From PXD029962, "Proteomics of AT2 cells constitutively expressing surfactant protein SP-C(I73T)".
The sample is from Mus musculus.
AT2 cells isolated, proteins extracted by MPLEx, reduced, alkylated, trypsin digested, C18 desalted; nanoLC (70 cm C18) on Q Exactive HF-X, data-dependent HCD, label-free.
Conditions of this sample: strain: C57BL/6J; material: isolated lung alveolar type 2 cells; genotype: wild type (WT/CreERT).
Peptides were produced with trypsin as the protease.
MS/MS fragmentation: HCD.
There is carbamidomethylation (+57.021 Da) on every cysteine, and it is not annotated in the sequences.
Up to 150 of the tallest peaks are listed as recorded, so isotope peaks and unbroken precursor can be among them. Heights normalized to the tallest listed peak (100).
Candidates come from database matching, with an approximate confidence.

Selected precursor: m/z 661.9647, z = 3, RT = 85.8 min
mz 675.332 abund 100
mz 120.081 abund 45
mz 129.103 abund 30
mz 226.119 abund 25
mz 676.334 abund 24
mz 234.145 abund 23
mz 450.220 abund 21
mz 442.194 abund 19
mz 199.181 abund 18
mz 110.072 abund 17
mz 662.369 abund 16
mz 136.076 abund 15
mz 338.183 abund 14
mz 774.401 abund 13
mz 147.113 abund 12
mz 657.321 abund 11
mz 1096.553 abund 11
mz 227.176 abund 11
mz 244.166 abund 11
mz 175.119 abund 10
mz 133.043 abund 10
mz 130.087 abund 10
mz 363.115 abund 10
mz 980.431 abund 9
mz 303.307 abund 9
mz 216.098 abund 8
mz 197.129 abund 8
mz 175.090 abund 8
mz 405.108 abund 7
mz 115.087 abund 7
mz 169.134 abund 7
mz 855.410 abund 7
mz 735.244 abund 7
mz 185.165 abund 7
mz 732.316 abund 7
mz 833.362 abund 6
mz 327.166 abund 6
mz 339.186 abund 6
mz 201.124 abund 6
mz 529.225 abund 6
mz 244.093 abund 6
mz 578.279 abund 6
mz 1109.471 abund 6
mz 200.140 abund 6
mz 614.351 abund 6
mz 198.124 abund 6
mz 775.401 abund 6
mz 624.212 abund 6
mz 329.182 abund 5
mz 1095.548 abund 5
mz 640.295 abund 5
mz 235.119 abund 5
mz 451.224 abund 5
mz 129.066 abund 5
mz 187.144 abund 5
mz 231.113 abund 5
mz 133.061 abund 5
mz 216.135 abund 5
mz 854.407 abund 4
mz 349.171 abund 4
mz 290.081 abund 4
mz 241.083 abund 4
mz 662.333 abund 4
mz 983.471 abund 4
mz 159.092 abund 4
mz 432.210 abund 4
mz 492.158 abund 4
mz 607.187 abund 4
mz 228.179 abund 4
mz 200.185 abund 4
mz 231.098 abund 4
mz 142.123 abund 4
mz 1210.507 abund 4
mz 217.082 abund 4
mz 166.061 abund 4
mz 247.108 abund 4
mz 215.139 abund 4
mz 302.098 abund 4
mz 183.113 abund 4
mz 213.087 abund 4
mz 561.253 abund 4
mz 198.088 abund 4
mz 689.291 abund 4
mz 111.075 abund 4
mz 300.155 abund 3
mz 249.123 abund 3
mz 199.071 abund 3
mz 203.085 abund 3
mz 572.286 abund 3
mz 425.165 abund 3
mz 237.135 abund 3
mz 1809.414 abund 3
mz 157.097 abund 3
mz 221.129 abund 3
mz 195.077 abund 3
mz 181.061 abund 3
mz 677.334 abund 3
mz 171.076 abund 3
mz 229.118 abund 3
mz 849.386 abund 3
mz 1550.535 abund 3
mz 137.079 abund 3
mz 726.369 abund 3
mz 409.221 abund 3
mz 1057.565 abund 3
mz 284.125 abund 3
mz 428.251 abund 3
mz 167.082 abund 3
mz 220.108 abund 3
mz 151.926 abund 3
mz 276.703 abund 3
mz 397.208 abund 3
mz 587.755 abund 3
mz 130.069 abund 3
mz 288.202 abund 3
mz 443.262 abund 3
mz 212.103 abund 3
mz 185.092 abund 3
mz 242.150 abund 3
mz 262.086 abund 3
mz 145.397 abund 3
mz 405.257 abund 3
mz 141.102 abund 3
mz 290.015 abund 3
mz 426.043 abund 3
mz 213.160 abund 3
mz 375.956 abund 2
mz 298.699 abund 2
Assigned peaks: 147.11 y_1 +K, 234.15 y_2 +S, 349.17 y_3 +D, 175.09 y_3++, 450.22 y_4 +T, 578.28 y_5 +Q, 675.33 y_6 +P, 774.40 y_7 +V, 203.09 b_2 +MA, 363.12 b_3 +C, 492.16 b_4 +E, 607.19 b_5 +D, 735.24 b_6 +Q, 129.10 y_1-H2O, 130.09 y_1-NH3, 216.14 y_2-H2O, 432.21 y_4-H2O, 561.25 y_5-NH3, 657.32 y_6-H2O, 327.17 internal PQT, 329.18 internal TNL, 405.11 internal CED, 428.25 internal TNLV, 442.19 internal PQTD, 529.23 internal PQTDS, 120.08 F immonium, 133.04 C(cam) immonium, 451.22 y_4 isotope, 676.33 y_6 isotope, 677.33 y_6 2nd isotope, 775.40 y_7 isotope
Best hit: MACEDQFTNLVPQTDSK
Estimated probability: 99%
PTMs: only the fixed ones | Calculated mass: 1982.8714 Da | Mass error: +0.4 ppm | Explained intensity: 45% | Bonds covered: 12 of 16 | Precursor neutral mass: 1982.872 Da